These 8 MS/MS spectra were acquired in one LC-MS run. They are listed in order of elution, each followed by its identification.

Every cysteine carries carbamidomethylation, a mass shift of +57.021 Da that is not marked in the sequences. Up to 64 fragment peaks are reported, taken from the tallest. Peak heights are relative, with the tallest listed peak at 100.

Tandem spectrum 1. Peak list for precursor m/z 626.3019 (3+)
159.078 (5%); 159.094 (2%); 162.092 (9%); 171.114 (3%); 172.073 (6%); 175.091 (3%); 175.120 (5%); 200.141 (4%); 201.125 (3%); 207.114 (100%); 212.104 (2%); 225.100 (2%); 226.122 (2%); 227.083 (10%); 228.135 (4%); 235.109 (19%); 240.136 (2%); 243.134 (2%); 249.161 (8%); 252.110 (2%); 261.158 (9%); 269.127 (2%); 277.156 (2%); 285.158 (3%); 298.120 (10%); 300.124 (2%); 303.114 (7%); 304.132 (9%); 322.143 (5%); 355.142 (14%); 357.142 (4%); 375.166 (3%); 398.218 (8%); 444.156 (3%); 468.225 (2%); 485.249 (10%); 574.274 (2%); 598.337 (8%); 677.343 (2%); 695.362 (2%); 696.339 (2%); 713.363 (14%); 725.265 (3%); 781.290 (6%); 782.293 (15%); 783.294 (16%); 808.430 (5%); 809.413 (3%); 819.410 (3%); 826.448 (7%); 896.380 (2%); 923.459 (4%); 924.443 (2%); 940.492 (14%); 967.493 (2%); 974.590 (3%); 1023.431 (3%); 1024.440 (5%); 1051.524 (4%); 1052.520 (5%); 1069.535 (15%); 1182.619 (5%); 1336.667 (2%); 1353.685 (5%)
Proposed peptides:
#1 SFSAMGNLENLDLSHNK [high]
Intensity explained: 67%
Backbone bonds with an ion: 12 of 16
Protein match: Uncharacterized protein (A0A8R1WG48)
Position in protein: 399-415
Measured neutral mass: 1875.884 Da
Fragment matches: int SA = 159.08; int GN = 172.07; int NL-CO = 200.14; int LS = 201.13; a2 = 207.11; int SH = 225.10; int NL = 228.14; b2 = 235.11; int LE = 243.13; int HN = 252.11; y2 = 261.16; int GNL = 285.16; int MGN = 303.11; b3-H2O = 304.13; b3 = 322.14; b4-H2O = 375.17; y3 = 398.22; y4-NH3 = 468.23; y4 = 485.25; y5 = 598.34; y12++ = 677.34; y6-NH3 = 696.34; y6 = 713.36; y7-H2O = 808.43; y7-NH3 = 809.41; y7 = 826.45; y8-NH3 = 923.46; y8 = 940.49; y9-H2O = 1051.52; y9-H2O isotope = 1052.52; y9 = 1069.54; y10 = 1182.62; y12-NH3 = 1336.67; y12 = 1353.69

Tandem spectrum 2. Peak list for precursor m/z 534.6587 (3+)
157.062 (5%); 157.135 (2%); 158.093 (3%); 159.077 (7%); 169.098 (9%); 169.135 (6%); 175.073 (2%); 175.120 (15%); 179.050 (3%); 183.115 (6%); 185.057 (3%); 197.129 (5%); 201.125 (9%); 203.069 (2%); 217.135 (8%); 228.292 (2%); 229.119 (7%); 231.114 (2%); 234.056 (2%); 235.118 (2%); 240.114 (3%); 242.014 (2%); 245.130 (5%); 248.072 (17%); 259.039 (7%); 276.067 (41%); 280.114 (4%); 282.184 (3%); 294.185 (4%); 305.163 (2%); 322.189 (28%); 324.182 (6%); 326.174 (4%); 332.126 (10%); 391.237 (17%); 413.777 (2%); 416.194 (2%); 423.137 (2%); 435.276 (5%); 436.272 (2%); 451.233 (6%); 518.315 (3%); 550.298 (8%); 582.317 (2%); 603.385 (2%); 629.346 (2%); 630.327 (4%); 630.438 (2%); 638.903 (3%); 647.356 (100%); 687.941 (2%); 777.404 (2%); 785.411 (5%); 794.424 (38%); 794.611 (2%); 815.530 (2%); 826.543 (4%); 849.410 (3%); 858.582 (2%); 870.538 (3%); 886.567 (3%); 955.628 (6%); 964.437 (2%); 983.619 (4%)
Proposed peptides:
#1 LDPALVVRPHIPFK [fairly high]
Intensity explained: 10%
Backbone bonds with an ion: 5 of 13
Protein match: Ubiquitin carboxyl-terminal hydrolase (A0A8R2AHL9)
Position in protein: 506-519
Measured neutral mass: 1600.954 Da
Fragment matches: a2 = 201.13; b2 = 229.12; y2 = 294.19; b3 = 326.17; y3 = 391.24; y10++ = 603.39; y11++ = 638.90
Probably mixed in: DCFPVEFR, charge 2, m/z 535.24; its peaks: y1 = 175.12; b2 = 276.07; y2 = 322.19; b3 = 423.14; y3 = 451.23; y5 = 647.36; y6 = 794.42

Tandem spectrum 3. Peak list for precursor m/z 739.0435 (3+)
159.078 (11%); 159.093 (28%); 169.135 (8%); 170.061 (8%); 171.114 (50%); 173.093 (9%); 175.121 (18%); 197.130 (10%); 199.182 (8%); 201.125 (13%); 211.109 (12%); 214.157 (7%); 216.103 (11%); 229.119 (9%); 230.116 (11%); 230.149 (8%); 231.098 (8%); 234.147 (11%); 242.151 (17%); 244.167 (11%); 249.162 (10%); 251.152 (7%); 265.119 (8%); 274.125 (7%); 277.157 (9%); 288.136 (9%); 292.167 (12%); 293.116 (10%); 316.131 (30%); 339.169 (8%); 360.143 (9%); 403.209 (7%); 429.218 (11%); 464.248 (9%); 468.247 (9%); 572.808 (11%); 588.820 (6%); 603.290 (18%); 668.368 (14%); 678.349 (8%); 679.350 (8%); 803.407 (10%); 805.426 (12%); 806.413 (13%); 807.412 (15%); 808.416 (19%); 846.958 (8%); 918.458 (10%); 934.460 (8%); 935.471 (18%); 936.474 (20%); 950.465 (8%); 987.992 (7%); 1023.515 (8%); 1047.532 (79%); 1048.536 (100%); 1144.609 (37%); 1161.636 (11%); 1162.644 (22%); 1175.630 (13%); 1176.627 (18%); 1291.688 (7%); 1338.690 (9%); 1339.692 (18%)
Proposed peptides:
#1 VAATEEYLYKPFSIGENGAR [fairly high]
Intensity explained: 38%
Backbone bonds with an ion: 9 of 19
Measured neutral mass: 2214.109 Da
Fragment matches: b2 = 171.11; y1 = 175.12; a3 = 214.16; b3 = 242.15; y5-NH3++ = 265.12; int TEE = 360.14; y6 = 603.29; y8 = 803.41; y9 = 950.47; y10 = 1047.53; y10 isotope = 1048.54; y11 = 1175.63; y11 isotope = 1176.63; y12 = 1338.69
Probably mixed in: WELLQQVDTSTR, charge 2, m/z 738.38; its peaks: b2 = 316.13; b3 = 429.22; y4 = 464.25; y6 = 678.35; y8 = 934.46

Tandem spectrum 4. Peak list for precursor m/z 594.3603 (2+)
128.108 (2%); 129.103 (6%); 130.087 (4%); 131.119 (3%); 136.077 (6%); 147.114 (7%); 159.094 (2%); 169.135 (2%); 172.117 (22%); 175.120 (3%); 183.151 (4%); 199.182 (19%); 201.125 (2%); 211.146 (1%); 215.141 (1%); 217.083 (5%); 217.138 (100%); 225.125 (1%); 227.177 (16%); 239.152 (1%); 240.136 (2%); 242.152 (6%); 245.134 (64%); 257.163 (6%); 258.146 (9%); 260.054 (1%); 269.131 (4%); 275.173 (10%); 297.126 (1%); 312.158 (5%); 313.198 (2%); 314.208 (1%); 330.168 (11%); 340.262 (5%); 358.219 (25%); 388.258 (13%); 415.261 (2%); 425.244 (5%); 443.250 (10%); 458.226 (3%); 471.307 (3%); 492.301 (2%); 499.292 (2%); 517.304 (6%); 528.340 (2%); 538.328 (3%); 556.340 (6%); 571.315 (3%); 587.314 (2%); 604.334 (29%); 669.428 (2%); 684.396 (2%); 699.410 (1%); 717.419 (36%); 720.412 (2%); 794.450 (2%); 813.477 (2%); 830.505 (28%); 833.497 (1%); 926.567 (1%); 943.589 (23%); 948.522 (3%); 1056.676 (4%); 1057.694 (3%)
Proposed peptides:
#1 MLLLISELQK [high]
Intensity explained: 82%
Backbone bonds with an ion: 9 of 9
Protein match: SAM domain-containing protein (A0A8R2G9B1)
Position in protein: 788-797
Measured neutral mass: 1186.706 Da
Fragment matches: y1-H2O = 129.10; y1-NH3 = 130.09; y1 = 147.11; int LL-CO = 199.18; int IS = 201.13; int SE = 217.08; a2 = 217.14; int LL = 227.18; int LQ = 242.15; b2 = 245.13; y2-H2O = 257.16; y2-NH3 = 258.15; y2 = 275.17; int ISE-H2O = 312.16; int LIS = 314.21; int ISE = 330.17; int LLL = 340.26; b3 = 358.22; y3 = 388.26; int LISE = 443.25; int SELQ = 458.23; b4 = 471.31; y4-H2O = 499.29; y4 = 517.30; y5 = 604.33; y6-H2O = 699.41; y6 = 717.42; y7-NH3 = 813.48; y7 = 830.51; y8-NH3 = 926.57; y8 = 943.59; y9 = 1056.68

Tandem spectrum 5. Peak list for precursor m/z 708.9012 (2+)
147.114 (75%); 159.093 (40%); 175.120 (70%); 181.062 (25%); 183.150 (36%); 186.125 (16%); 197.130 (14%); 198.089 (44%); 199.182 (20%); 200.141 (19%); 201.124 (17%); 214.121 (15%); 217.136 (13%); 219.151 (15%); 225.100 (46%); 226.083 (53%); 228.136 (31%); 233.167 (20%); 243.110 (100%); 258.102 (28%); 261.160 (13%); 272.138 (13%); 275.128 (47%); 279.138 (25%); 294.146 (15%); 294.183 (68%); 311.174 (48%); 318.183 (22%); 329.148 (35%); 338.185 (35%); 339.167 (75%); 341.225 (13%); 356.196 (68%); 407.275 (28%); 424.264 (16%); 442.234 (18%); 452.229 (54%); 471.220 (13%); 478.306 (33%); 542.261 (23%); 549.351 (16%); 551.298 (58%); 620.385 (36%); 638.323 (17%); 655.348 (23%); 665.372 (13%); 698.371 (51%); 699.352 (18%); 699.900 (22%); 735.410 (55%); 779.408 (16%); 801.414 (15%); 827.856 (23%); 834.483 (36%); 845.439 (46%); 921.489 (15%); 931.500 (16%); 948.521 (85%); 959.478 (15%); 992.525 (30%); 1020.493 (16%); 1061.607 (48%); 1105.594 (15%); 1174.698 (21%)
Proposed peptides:
#1 QNLLNVDAAALFK [high]
Intensity explained: 54%
Backbone bonds with an ion: 9 of 12
Protein match: Protein THEM6 (A0A8R1WKQ2)
Position in protein: 150-162
Measured neutral mass: 1415.788 Da
Fragment matches: y1 = 147.11; int NV-CO = 186.13; int NL-CO = 200.14; int NV = 214.12; b2-H2O = 225.10; b2-NH3 = 226.08; int NL = 228.14; int LF-CO = 233.17; b2 = 243.11; int LF = 261.16; y2 = 294.18; int NVD = 329.15; b3-H2O = 338.19; b3-NH3 = 339.17; b3 = 356.20; int LNVD = 442.23; y4 = 478.31; y6 = 620.39; b6-NH3 = 665.37; parent-H2O++ = 699.90; y7 = 735.41; b7-H2O = 779.41; y8 = 834.48; b9-H2O = 921.49; y9-NH3 = 931.50; y9 = 948.52; b10-H2O = 992.53; y10 = 1061.61; y11 = 1174.70

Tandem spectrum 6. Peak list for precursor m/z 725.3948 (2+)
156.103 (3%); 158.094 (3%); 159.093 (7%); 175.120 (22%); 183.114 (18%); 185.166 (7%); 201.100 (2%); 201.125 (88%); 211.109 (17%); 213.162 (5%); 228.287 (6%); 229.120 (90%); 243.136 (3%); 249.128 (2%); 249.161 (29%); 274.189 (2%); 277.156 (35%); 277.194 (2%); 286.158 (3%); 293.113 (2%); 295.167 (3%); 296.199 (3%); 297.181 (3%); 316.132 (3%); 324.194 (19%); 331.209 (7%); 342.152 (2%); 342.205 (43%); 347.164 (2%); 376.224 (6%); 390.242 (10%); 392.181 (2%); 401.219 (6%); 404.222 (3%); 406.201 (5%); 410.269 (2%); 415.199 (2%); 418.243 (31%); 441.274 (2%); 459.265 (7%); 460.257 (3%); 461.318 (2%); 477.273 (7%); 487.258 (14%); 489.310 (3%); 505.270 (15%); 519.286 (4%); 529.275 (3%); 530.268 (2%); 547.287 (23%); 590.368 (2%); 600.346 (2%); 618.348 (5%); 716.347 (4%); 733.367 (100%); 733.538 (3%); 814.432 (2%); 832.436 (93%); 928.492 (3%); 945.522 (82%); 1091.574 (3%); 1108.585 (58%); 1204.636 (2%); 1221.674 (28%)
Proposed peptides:
#1 EVLYLVWESGVR [high]
Intensity explained: 91%
Backbone bonds with an ion: 10 of 11
Protein match: carnitine O-palmitoyltransferase (101737109, A0A8R2AIX3)
Position in protein: 26-37
Measured neutral mass: 1448.775 Da
Fragment matches: y1-NH3 = 158.09; immonium W = 159.09; y1 = 175.12; int VL-CO = 185.17; a2 = 201.13; b2-H2O = 211.11; int VL = 213.16; b2 = 229.12; int LY-CO = 249.16; y2 = 274.19; int LY = 277.16; int VW = 286.16; int WE = 316.13; b3-H2O = 324.19; y3 = 331.21; b3 = 342.21; int VLY = 376.22; int LYL = 390.24; y4-NH3 = 401.22; int VWE = 415.20; y4 = 418.24; a4 = 477.27; b4-H2O = 487.26; int VLYL = 489.31; b4 = 505.27; y5-H2O = 529.28; y5 = 547.29; b5-H2O = 600.35; b5 = 618.35; y6-NH3 = 716.35; y6 = 733.37; y7-H2O = 814.43; y7 = 832.44; y8-NH3 = 928.49; y8 = 945.52; y9 = 1108.59; y10-NH3 = 1204.64; y10 = 1221.67

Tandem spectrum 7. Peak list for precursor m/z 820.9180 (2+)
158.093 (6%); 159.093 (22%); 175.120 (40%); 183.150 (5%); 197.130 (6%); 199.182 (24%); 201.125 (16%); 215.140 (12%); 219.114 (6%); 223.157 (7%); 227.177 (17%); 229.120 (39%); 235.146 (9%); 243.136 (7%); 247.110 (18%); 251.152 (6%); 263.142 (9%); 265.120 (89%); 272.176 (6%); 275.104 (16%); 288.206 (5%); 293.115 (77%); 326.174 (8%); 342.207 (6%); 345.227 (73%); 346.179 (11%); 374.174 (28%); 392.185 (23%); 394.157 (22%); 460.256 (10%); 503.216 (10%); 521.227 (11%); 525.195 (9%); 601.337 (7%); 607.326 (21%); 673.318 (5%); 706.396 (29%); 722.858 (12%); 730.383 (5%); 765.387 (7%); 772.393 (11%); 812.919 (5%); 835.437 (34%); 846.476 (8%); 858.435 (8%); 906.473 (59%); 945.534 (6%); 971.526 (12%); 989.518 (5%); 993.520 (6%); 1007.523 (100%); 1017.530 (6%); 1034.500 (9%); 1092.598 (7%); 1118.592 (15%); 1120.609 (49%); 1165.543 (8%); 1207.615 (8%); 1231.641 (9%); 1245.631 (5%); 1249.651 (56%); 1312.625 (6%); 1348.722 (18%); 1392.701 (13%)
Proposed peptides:
#1 EYVELTAEVFDGLR [high]
Intensity explained: 73%
Backbone bonds with an ion: 12 of 13
Measured neutral mass: 1639.821 Da
Fragment matches: y1-NH3 = 158.09; y1 = 175.12; int LT-H2O = 197.13; int VE-CO = 201.13; int LT = 215.14; int VE = 229.12; int YV-CO = 235.15; int EL = 243.14; int YV = 263.14; a2 = 265.12; b2-H2O = 275.10; y2 = 288.21; b2 = 293.12; int VEL = 342.21; y3 = 345.23; b3-H2O = 374.17; b3 = 392.19; y4 = 460.26; b4-H2O = 503.22; b4 = 521.23; y5 = 607.33; y6 = 706.40; y7 = 835.44; y8 = 906.47; y9-H2O = 989.52; y9 = 1007.52; y10 = 1120.61; y11-H2O = 1231.64; y11 = 1249.65; y12 = 1348.72

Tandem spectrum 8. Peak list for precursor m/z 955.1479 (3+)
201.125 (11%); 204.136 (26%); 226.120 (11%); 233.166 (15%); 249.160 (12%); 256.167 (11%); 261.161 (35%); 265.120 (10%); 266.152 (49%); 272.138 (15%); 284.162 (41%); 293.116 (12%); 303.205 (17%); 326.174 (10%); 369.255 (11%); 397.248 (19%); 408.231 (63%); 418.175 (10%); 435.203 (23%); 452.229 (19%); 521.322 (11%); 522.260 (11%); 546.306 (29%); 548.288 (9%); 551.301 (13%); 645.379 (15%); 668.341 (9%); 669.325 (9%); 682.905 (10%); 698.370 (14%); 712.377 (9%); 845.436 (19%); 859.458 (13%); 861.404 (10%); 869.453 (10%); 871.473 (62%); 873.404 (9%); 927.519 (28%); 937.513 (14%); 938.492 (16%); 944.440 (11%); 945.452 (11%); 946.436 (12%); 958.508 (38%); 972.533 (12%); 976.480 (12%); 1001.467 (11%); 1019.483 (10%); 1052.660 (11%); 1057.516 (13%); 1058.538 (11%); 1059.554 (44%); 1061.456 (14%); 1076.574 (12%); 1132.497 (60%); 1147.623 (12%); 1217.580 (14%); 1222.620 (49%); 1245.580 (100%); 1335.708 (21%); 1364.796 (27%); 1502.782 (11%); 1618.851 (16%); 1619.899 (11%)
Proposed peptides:
#1 GMPVHFNYDAIPSVIYTSPEVGWVGK [high]
Intensity explained: 53%
Backbone bonds with an ion: 15 of 25
Measured neutral mass: 2862.422 Da
Fragment matches: y2 = 204.14; int YT = 265.12; int PSV-H2O = 266.15; int PSV = 284.16; y3 = 303.21; int PEV = 326.17; int IPSV = 397.25; b5 = 522.26; y5 = 546.31; y6 = 645.38; int PEVGWV = 668.34; b6 = 669.33; y8 = 871.47; b8 = 946.44; y9 = 958.51; y10 = 1059.55; b9 = 1061.46; b10 = 1132.50; a11 = 1217.58; y11 = 1222.62; b11 = 1245.58; y12 = 1335.71; y15 = 1618.85

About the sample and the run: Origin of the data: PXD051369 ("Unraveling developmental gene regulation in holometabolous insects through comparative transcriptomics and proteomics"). Material from Bombyx mori was analysed. Sample conditions: material: whole animal; time: egg, freshly laid (white); stage: egg. Protein digestion was performed with trypsin. Instrument and fragmentation method: Orbitrap Exploris 480, HCD.